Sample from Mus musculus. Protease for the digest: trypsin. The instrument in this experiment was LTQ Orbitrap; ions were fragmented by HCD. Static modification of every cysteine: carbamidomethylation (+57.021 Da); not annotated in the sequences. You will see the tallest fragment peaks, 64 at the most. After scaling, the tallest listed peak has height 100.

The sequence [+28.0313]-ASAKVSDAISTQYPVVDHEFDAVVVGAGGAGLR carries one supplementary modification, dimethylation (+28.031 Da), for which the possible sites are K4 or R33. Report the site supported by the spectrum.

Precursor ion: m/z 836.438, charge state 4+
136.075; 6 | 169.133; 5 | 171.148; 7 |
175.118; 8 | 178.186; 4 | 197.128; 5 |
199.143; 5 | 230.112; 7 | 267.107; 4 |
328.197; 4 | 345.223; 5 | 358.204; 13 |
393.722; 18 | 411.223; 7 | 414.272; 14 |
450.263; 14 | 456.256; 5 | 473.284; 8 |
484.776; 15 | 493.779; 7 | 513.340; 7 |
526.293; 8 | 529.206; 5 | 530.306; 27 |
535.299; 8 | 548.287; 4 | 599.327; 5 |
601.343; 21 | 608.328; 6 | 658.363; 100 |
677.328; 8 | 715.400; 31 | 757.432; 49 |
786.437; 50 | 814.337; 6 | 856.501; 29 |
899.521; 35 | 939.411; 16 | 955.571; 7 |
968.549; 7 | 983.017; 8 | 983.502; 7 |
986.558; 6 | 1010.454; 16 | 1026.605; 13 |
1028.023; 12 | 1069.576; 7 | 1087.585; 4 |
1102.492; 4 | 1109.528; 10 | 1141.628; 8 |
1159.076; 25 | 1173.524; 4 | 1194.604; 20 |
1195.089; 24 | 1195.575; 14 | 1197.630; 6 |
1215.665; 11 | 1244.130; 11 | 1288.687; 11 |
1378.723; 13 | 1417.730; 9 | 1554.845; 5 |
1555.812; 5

The ions y(8)+ at 658.363, y(9)+ at 757.432 and b(8)+ at 786.437 fit K4 and not R33. site: K4 | peptide: [+28.0313]-ASAK[+28.0313]VSDAISTQYPVVDHEFDAVVVGAGGAGLR.

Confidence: 90%
Matched peaks:
mz,ion
175.12,y(1)+
345.22,y(3)+
473.28,y(5)+
530.31,y(6)+
601.34,y(7)+
658.36,y(8)+
757.43,y(9)+
856.50,y(10)+
955.57,y(11)+
1026.61,y(12)+
1141.63,y(13)+
1417.73,y(15)+
983.02,y(20)++
414.27,b(4)+
513.34,b(5)+
715.40,b(7)+
358.20,b(7)++
786.44,b(8)+
393.72,b(8)++
899.52,b(9)+
450.26,b(9)++
986.56,b(10)+
493.78,b(10)++
1215.67,b(12)+
608.33,b(12)++
1378.72,b(13)+
1028.02,b(19)++
1159.08,b(21)++
1244.13,b(23)++
328.20,y(3)-NH3+
456.26,y(5)-NH3+
968.55,b(10)-H2O+
484.78,b(10)-H2O++
535.30,b(11)-H2O++
599.33,b(12)-H2O++
169.13,internal-PV-CO
171.15,internal-VV-CO
197.13,internal-PV
199.14,internal-VV
230.11,internal-TQ
267.11,internal-HE
411.22,internal-PVVD
529.21,internal-DHEF
548.29,internal-PVVDH
677.33,internal-PVVDHE
136.08,Imm-Y